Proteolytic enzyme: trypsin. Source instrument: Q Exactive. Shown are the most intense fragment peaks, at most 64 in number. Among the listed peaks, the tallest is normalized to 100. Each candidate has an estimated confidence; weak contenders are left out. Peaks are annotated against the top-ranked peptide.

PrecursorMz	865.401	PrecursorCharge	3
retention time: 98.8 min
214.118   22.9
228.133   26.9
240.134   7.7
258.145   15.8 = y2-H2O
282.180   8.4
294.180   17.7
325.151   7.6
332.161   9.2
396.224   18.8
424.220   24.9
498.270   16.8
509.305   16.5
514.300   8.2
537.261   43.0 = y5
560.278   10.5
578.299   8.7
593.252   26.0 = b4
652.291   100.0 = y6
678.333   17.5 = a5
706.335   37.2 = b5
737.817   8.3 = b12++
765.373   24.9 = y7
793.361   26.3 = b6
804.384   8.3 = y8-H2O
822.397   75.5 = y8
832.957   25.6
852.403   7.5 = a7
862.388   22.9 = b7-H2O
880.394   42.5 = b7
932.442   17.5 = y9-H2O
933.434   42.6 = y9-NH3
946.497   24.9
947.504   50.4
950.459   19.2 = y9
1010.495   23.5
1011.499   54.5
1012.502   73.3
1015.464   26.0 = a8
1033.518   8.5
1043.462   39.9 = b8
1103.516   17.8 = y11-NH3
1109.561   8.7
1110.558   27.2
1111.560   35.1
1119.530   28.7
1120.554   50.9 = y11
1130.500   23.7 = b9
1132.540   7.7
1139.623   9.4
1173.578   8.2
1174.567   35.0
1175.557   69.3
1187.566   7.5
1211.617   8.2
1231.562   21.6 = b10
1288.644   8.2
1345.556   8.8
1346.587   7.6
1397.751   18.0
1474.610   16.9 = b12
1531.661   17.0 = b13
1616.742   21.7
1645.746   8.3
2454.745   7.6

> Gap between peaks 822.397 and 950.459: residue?
For a gap of 128.062, the match is glutamine (Q), with residue mass 128.059.

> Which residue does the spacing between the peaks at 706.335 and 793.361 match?
A difference of 87.026 is observed; it matches serine (S), residue mass 87.032.

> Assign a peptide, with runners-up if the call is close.
REC(+57.02)FLSSYSTNEGLQGLDGGFEK (confident, 99%)

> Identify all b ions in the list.
b4, b5, b6, b7, b8, b9, b10, b12 and b13.

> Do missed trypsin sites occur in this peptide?
No cut occurred after R1, so the count is 1.